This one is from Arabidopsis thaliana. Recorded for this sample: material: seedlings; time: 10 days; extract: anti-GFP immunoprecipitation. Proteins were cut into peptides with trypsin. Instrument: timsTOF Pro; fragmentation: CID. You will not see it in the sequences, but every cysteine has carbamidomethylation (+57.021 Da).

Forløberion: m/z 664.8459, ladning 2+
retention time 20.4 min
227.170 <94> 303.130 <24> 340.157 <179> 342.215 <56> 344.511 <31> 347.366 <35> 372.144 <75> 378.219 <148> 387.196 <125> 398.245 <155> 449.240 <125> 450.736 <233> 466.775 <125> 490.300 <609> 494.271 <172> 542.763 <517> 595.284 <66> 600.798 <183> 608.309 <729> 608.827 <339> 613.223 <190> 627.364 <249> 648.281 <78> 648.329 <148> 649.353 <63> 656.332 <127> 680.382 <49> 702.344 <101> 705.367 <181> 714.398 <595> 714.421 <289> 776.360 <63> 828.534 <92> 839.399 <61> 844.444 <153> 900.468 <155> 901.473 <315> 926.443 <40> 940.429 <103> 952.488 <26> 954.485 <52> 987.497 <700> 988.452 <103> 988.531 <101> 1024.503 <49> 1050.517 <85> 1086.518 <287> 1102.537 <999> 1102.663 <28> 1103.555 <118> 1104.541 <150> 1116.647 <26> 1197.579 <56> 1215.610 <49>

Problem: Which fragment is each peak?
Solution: y4 (490.30); y5 +H (627.36); y6 +S (714.40); y8 +GE (900.47); y8^2+ (450.74); y9 +S (987.50); y11 +LD (1215.61); y11^2+ (608.31); b7 (702.34); b8 +H (839.40); b9 +I (952.49); y10-18^2+ (542.76); p-17^2+ (656.33)

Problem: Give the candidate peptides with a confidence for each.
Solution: LLDSGESHITTR
Probability correct: 99%

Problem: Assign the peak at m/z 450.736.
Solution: m/z 450.736 = y8^2+; the last 8 residues (GESHITTR), charge 2+.

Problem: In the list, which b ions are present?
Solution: b7, b8 and b9.

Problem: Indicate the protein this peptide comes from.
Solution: Probable receptor-like protein kinase At2g42960 (At2g42960, Q9SJG2), residues 333 to 344; number of other genes with the same peptide: 2.